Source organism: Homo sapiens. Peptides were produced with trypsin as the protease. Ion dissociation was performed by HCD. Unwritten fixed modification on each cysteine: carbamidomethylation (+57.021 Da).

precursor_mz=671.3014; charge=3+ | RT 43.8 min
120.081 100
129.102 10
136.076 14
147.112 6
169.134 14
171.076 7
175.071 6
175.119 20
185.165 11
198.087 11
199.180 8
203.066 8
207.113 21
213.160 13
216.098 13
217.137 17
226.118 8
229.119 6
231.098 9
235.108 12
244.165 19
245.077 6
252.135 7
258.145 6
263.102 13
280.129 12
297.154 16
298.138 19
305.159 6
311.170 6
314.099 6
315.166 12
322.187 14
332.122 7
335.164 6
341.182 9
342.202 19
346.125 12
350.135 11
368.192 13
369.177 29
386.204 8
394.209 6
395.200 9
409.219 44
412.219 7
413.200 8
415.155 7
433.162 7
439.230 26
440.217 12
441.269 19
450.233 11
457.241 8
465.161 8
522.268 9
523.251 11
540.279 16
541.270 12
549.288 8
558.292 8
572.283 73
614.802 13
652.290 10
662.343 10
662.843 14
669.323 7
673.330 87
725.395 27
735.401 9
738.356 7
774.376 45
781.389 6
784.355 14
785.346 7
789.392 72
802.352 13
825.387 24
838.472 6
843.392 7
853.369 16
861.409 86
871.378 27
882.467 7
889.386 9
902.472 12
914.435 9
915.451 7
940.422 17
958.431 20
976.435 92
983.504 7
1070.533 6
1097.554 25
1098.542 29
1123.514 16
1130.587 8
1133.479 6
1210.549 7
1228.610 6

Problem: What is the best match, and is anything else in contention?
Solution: QSVAATEDSFDSTTYSFR
Probability: 99%

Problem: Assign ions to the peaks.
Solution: 120.081 -> F immonium; 976.435 -> y8; 673.330 -> y5; 861.409 -> y7; 572.283 -> y4; 774.376 -> y6; 409.219 -> y3; 369.177 -> b4-NH3; 871.378 -> b9-H2O; 439.230 -> b5-H2O; 207.113 -> internal SF-CO; 175.119 -> y1; 958.431 -> y8-H2O; 298.138 -> b3-NH3; 540.279 -> b6-H2O; 297.154 -> b3-H2O; 1123.514 -> y9; 136.076 -> Y immonium; 322.187 -> y2; 216.098 -> b2; 263.102 -> internal FD; 802.352 -> b8; 368.192 -> b4-H2O; 346.125 -> internal TED; 440.217 -> b5-NH3; 315.166 -> b3; 235.108 -> internal SF; 198.087 -> b2-H2O; 350.135 -> internal DSF; 889.386 -> b9; 231.098 -> internal TE; 465.161 -> internal DSFD; 386.204 -> b4; 558.292 -> b6; 457.241 -> b5; 203.066 -> internal DS; 669.323 -> b7-H2O; 332.122 -> internal DSF-H2O; 843.392 -> y7-H2O; 1133.479 -> b11-H2O; 245.077 -> internal ED; 175.071 -> internal DS-CO; 305.159 -> y2-NH3; 258.145 -> internal SVA

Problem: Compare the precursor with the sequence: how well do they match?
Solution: Taking 671.3008 as the calculated m/z, the error equals +0.8 ppm.

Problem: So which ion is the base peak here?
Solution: m/z 120.081 represents F immonium, namely the immonium ion of phenylalanine.

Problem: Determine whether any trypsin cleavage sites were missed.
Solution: There are none.